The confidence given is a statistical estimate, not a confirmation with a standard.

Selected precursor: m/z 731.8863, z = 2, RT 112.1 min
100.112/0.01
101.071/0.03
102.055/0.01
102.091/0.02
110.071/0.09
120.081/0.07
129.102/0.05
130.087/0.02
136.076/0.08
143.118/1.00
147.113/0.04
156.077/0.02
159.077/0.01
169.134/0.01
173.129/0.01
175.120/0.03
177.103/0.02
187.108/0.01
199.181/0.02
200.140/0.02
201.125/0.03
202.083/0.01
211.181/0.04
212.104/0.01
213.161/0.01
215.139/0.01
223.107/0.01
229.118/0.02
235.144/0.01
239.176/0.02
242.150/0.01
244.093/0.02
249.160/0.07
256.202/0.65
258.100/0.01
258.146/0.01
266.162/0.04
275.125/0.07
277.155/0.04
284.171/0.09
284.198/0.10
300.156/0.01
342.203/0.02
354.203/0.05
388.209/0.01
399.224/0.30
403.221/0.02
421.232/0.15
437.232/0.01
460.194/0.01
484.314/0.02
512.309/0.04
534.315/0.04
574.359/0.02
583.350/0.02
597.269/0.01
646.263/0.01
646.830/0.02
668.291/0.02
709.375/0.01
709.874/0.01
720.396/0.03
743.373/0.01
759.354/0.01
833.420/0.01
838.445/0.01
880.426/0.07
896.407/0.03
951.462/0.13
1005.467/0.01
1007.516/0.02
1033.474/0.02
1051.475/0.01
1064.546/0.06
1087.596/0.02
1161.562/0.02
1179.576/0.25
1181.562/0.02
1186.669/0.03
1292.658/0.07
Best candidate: (cam)-LLDIAC(cam)WIHHK
Match probability: 85%
Runners-up: none
Monoisotopic mass: 1461.7551 Da
Mass error: +2.0 ppm
Matched intensity: 72%
Bond coverage: 10 of 10
Protein: Cathepsin D (CTSD, P07339)
Location: 112-122
Measured neutral mass: 1461.758 Da
Order not fixed by the main ion series: none
Annotated peaks: 147.113 (y1); 284.171 (y2); 421.232 (y3); 534.315 (y4); 720.396 (y5); 880.426 (y6); 951.462 (y7); 1064.546 (y8); 1292.658 (y10); 646.830 (y10²⁺); 284.198 (b2); 399.224 (b3); 512.309 (b4); 583.350 (b5); 743.373 (b6); 129.102 (y1-H2O); 130.087 (y1-NH3); 266.162 (y2-H2O); 403.221 (y3-H2O); 1161.562 (y9-H2O); 143.118 (a1); 256.202 (a2); 484.314 (a4); 201.125 (internal LD-CO); 229.118 (internal LD); 275.125 (internal HH); 300.156 (internal DIA); 342.203 (internal LDI); 388.209 (internal IHH); 437.232 (internal WIH); 110.071 (imm. H)

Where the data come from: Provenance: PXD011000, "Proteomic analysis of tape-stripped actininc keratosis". Source organism: Homo sapiens. The sample: material: skin stratum corneum (tape strip); clinical group: actinic keratosis lesion. Protease for the digest: trypsin. Instrument: Q Exactive, HCD.